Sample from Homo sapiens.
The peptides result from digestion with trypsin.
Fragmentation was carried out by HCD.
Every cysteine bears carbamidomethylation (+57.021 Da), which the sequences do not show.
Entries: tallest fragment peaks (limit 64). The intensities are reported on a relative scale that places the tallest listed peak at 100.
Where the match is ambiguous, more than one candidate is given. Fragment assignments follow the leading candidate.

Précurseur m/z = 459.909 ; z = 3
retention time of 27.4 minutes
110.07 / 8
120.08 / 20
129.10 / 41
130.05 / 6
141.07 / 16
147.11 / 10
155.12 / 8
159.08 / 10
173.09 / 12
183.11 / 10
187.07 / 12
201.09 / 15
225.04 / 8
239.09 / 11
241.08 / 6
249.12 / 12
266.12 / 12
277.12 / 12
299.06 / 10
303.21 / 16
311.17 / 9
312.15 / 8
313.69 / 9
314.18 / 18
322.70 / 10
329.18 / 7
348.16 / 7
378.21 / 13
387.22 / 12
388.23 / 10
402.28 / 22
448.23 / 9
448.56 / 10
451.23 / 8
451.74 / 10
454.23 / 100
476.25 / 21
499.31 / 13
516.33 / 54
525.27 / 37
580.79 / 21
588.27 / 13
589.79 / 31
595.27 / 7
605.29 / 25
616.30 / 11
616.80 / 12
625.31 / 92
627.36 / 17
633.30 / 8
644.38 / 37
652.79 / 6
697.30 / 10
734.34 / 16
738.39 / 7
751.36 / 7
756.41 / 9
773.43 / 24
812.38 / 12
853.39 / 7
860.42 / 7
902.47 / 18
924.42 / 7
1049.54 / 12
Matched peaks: y1 = 147.11, y2 = 303.21, y3 = 402.28, y4 = 516.33, y5 = 644.38, y5(2+) = 322.70, y6 = 773.43, y6(2+) = 387.22, y7 = 902.47, y7(2+) = 451.74, y8 = 1049.54, y8(2+) = 525.27, y9(2+) = 589.79, y10(2+) = 625.31, b3 = 329.18, b4 = 476.25, b5 = 605.29, b6 = 734.34, b10(2+) = 616.30, y1-H2O = 129.10, y5-NH3 = 627.36, y5-NH3(2+) = 314.18, y6-NH3 = 756.41, y6-H2O(2+) = 378.21, y9-H2O(2+) = 580.79, y10-NH3(2+) = 616.80, b2-NH3 = 183.11, b3-H2O = 311.17, b3-NH3 = 312.15, b5-NH3 = 588.27, precursor-NH3(3+) = 454.23, internal-AE-CO = 173.09, internal-AE = 201.09, internal-EF-CO = 249.12, internal-EF = 277.12, internal-AEF = 348.16, imm. F = 120.08
Match: KAEFEEQNVRK
Confidence: 99%
Modified residues: none; Elemental formula: C59H96N18O20; Bond coverage: 10 of 10; Measured neutral mass: 1376.705 Da